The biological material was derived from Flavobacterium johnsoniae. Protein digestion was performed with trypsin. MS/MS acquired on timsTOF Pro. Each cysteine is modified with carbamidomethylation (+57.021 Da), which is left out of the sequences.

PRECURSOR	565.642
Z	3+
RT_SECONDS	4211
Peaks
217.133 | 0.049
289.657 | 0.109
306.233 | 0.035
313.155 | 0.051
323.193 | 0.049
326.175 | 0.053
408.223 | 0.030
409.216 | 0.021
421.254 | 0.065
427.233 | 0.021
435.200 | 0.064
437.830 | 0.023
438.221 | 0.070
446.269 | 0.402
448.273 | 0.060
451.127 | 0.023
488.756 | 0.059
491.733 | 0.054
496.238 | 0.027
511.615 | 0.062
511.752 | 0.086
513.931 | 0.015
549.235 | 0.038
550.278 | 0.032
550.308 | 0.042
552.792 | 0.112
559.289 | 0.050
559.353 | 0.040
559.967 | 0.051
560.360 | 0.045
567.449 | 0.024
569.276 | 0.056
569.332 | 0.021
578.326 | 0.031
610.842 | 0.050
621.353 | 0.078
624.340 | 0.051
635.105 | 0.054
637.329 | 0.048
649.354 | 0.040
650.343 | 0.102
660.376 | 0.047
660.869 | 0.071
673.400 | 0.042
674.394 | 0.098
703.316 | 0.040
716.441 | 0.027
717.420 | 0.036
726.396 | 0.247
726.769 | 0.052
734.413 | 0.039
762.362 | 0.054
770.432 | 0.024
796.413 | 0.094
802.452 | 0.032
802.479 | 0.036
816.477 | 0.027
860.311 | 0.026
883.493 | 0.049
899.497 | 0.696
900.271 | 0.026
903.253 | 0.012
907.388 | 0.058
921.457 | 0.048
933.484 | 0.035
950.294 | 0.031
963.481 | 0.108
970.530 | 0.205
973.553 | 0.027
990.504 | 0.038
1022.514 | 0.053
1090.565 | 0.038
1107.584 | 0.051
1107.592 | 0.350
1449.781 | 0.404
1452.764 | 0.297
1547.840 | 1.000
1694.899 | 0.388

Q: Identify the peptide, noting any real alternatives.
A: FPMVLHAPENIGLTR (firm)

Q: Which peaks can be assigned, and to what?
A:
- 1547.840: y14
- 899.497: y8
- 446.269: y4
- 1694.899: p
- 1107.592: y10
- 970.530: y9
- 796.413: b7
- 421.254: internal VLHA
- 435.200: internal HAPE
- 1022.514: b9
- 559.967: p-NH3+++
- 624.340: internal PENIGL
- 610.842: y11++
- 217.133: a2
- 660.376: y12++
- 673.400: y6
- 559.353: y5
- 649.354: internal PMVLHA
- 1090.565: y10-NH3